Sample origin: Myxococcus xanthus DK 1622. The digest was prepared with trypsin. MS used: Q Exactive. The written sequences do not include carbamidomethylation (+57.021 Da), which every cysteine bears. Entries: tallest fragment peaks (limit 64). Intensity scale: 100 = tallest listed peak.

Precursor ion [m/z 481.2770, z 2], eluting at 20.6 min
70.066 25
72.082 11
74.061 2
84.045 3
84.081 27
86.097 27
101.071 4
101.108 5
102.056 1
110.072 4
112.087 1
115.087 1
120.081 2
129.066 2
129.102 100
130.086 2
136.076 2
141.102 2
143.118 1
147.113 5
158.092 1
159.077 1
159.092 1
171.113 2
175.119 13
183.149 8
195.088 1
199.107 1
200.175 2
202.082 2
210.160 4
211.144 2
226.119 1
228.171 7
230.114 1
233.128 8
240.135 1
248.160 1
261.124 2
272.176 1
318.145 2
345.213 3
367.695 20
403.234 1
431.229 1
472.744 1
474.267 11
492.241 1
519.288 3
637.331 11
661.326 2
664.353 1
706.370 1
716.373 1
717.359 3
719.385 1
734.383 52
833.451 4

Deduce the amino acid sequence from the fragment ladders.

The uncharged mass of the precursor at m/z 481.2770 (2+) is 960.539 Da.

Take water plus a proton (19.018) as the start and read the y series from the C-terminus:
y1 175.119: +156.101 = R
y(n) 474.267: +299.148 = a gap (could be L/I + W, in either order)
y(n) 637.331: +163.064 = Y
y(n) 734.383: +97.052 = P
y(n) 833.451: +99.068 = V
From: last y ion; to: whole peptide (MH+); difference: 128.10 = K

Reading, N- to C-terminus: KVPY<299.148>R (unresolved stretches are given as masses).

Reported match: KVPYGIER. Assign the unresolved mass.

299.148: GIE, 299.148 by calculation
Peptide mass: 960.539 Da (calculated).

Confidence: 0.99
Interpreted peaks: 70.066 immonium P; 72.082 immonium V; 84.045 immonium E-H2O; 84.081 immonium K-NH3; 86.097 immonium L/I; 101.108 a1; 102.056 immonium E; 112.087 immonium R-NH3; 136.076 immonium Y; 143.118 internal-GI-CO; 158.092 y1-NH3; 171.113 internal-GI; 175.119 y1; 200.175 a2; 210.160 b2-H2O; 211.144 b2-NH3; 228.171 b2; 233.128 internal-PY-CO; 261.124 internal-PY; 318.145 internal-PYG; 367.695 y6++; 431.229 internal-PYGI; 474.267 y4; 637.331 y5; 716.373 y6-H2O; 717.359 y6-NH3; 734.383 y6; 833.451 y7